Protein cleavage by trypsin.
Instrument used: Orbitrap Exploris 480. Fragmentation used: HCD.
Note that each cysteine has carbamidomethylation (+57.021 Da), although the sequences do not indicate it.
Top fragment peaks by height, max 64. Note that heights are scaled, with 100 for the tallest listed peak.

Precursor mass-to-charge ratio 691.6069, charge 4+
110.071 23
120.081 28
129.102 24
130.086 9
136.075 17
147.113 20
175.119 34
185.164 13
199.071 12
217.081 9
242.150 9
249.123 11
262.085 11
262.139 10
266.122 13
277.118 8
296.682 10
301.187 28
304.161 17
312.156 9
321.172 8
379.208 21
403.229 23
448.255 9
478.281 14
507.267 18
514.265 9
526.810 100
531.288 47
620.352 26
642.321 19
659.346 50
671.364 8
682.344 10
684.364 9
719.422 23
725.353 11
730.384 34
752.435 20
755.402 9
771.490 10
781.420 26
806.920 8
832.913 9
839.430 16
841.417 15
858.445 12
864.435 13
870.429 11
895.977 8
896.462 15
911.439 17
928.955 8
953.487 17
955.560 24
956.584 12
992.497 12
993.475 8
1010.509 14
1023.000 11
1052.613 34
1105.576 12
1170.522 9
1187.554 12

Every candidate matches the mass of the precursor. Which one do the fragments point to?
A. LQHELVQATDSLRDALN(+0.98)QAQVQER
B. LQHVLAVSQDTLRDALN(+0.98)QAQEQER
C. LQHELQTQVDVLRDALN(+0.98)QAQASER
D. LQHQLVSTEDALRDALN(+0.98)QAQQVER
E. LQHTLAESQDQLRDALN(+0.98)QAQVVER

The answer is D. Matched fragment ions of the b and y series: 12 for A, 7 for B, 5 for C, 20 for D and 6 for E.

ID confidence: very likely, 95%
Interpreted peaks: 110.071 is immonium H, 175.119 is y1, 242.150 is b2, 266.122 is int QH, 304.161 is y2, 321.172 is y5-H2O^2, 379.208 is b3, 403.229 is y3, 507.267 is b4, 514.265 is y4-NH3, 531.288 is y4, 620.352 is b5, 642.321 is y5-NH3, 659.346 is y5, 719.422 is b6, 730.384 is y6, 806.920 is y14^2, 839.430 is b15^2, 841.417 is y22^3, 858.445 is y7, 864.435 is y15^2, 895.977 is b16^2, 928.955 is y16^2, 953.487 is b17^2, 1023.000 is y18^2